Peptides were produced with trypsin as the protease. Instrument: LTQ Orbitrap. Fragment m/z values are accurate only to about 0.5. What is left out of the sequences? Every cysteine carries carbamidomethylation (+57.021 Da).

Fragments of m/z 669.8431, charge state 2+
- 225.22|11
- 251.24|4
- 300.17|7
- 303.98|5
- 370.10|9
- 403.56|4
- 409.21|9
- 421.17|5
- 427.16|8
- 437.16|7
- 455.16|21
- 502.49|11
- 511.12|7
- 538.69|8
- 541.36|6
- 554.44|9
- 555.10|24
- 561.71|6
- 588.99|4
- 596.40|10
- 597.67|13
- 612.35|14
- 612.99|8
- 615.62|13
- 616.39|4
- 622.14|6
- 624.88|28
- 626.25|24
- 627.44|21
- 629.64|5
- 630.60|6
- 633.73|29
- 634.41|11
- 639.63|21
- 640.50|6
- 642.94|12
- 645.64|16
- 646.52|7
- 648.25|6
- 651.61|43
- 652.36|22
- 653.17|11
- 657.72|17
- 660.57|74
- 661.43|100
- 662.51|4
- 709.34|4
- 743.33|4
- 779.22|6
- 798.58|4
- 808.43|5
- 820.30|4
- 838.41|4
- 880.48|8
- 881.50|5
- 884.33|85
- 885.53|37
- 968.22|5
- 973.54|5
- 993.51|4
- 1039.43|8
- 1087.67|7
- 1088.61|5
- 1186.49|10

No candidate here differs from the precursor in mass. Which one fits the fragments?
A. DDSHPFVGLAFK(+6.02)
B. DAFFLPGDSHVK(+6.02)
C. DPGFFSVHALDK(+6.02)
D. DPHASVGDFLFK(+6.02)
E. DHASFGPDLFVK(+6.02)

Which one? A, DDSHPFVGLAFK(+6.02).

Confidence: 99%
Peaks accounted for:
mz,ion
541.36,y5
884.33,y8
555.10,y10++
612.35,y11++
455.16,b4
968.22,b9
1039.43,b10
1186.49,b11
437.16,b4-H2O
427.16,a4
660.57,parent-H2O++